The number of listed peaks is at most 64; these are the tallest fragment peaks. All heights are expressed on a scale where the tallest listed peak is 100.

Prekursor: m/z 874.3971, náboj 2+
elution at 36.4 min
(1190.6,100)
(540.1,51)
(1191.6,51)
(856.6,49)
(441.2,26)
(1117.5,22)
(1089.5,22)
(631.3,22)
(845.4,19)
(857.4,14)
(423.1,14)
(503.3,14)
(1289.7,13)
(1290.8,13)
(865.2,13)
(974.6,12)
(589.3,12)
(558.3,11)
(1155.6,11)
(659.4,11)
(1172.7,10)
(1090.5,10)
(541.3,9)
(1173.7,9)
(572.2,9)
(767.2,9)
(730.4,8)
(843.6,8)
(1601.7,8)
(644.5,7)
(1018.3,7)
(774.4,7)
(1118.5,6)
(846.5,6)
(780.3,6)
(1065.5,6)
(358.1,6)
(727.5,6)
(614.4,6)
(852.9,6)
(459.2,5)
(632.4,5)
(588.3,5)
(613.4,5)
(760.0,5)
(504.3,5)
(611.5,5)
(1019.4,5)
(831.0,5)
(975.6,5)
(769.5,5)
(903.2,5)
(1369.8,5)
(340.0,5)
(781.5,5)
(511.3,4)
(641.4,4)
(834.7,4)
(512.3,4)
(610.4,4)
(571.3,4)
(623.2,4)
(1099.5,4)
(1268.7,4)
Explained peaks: y4 (503.3), y5 (631.3), y6 (730.4), y7 (845.4), y8 (974.6), y9 (1089.5), y10 (1190.6), y11 (1289.7), b3 (358.1), b4 (459.2), b5 (558.3), b6 (659.4), b7 (774.4), b9 (1018.3), b10 (1117.5), b14 (1601.7), y5-H2O (613.4), y5-NH3 (614.4), y10-H2O (1172.7), b4-H2O (441.2), b5-H2O (540.1), b6-H2O (641.4), b10-H2O (1099.5), y4 isotope (504.3), b5-H2O isotope (541.3), y5 isotope (632.4), y7 isotope (846.5), y8 isotope (975.6), b9 isotope (1019.4), y9 isotope (1090.5), b10 isotope (1118.5), y10-H2O isotope (1173.7), y10 isotope (1191.6), y11 isotope (1290.8)
Likeliest peptide: (+26)-DDTTVTDEDVQNELK (confidence 85%)
PTMs: an acetaldehyde adduct on the N-terminus; Monoisotopic mass: 1746.7796 Da; Backbone bonds with an ion: 10 of 14; Species: Bacillus subtilis; Neutral mass: 1746.780 Da; Order not fixed by the main ion series: D1-T3, N12-L14

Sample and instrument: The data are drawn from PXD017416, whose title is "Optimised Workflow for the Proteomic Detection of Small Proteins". The specimen is from Bacillus subtilis subsp. subtilis str. 168. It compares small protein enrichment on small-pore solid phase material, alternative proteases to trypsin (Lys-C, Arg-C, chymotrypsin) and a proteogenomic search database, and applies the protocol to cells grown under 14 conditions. Sample conditions: strain: 168 trp+; material: cells (intracellular proteins); extract: Lys-C digest; method: LTQ Orbitrap Elite, CID. Proteolysis: trypsin. The fragmentation method was CID. Expect fragment mass errors of up to 0.5 m/z.